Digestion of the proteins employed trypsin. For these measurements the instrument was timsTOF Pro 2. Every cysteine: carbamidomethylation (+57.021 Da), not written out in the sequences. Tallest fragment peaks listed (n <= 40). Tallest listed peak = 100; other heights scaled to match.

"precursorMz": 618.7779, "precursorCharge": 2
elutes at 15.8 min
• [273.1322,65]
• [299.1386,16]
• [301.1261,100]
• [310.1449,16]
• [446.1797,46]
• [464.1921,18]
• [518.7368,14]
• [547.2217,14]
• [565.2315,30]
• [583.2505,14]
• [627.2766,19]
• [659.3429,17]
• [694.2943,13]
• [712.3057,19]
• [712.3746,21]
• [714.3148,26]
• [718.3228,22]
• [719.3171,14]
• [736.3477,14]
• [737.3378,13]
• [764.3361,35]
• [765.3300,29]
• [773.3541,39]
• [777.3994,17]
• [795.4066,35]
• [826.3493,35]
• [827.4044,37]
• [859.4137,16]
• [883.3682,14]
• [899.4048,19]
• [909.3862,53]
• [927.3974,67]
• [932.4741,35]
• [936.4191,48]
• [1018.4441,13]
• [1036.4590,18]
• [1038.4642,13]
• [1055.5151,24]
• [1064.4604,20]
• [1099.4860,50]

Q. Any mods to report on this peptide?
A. No, none.

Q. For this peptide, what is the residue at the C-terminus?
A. The residue is glycine (G).

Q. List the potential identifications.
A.
#1 HYYTFNTHPG (confidence 0.99)

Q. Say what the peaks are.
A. {"y7": 773.3541, "y8": 936.4191, "y9": 1099.4860, "b2": 301.1261, "b3": 464.1921, "b5": 712.3057, "b6": 826.3493, "b7": 927.3974, "b8": 1064.4604, "b3-18": 446.1797, "b4-18": 547.2217, "b5-18": 694.2943, "b7-18": 909.3862, "a2": 273.1322, "a7": 899.4048, "a8": 1036.4590}

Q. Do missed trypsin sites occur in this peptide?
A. No missed cleavages.

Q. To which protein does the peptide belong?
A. Macrophage-expressed gene 1 protein (Mpeg1, A1L314), residues 340 to 349.